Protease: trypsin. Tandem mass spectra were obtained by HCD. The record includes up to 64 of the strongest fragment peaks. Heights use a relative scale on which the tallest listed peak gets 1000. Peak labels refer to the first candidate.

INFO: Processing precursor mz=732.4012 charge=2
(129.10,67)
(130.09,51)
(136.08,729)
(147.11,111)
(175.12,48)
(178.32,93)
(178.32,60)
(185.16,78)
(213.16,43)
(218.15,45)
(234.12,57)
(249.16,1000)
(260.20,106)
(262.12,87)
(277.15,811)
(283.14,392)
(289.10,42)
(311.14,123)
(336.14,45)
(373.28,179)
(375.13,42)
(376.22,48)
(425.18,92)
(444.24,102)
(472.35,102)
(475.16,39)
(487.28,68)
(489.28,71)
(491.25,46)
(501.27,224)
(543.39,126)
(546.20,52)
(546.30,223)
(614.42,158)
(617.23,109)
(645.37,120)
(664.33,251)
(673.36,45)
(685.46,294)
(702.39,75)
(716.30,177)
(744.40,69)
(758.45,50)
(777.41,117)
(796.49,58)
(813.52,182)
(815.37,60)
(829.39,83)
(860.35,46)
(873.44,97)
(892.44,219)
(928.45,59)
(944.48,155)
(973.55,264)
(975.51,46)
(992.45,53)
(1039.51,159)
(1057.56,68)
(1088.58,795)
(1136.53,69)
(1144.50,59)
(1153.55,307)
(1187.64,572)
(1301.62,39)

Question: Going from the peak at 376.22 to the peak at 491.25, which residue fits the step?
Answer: The step is 115.03; aspartate (D) has residue mass 115.03 and matches it.

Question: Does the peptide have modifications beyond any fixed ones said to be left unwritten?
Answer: Yes; carbamidomethylation on C5.

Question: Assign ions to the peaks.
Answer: 147.11 = y1 +K, 260.20 = y2 +L, 373.28 = y3 +L, 472.35 = y4 +V, 543.39 = y5 +A, 614.42 = y6 +A, 685.46 = y7 +A, 813.52 = y8 +Q, 973.55 = y9 +C[Carbamidomethyl], 487.28 = y9++, 1088.58 = y10 +D, 1187.64 = y11 +V, 277.15 = b2 +YL, 376.22 = b3 +V, 491.25 = b4 +D, 992.45 = b9, 129.10 = y1-H2O, 130.09 = y1-NH3, 796.49 = y8-NH3, 249.16 = a2, 185.16 = int(LV-CO), 213.16 = int(LV), 289.10 = int(C[Carbamidomethyl]Q), 375.13 = int(VDC[Carbamidomethyl]), 475.16 = int(DC[Carbamidomethyl]QA), 136.08 = immonium Y

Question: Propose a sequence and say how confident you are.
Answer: YLVDC[Carbamidomethyl]QAAAVLLK
Conf.: 99%
Further peaks fit a co-eluting peptide: MGFALAEAAVEAGAR, 2+, precursor 732.37. Ions: 175.12 = y1, 336.14 = b3, 673.36 = y7, 744.40 = y8, 873.44 = y9, 944.48 = y10, 1057.56 = y11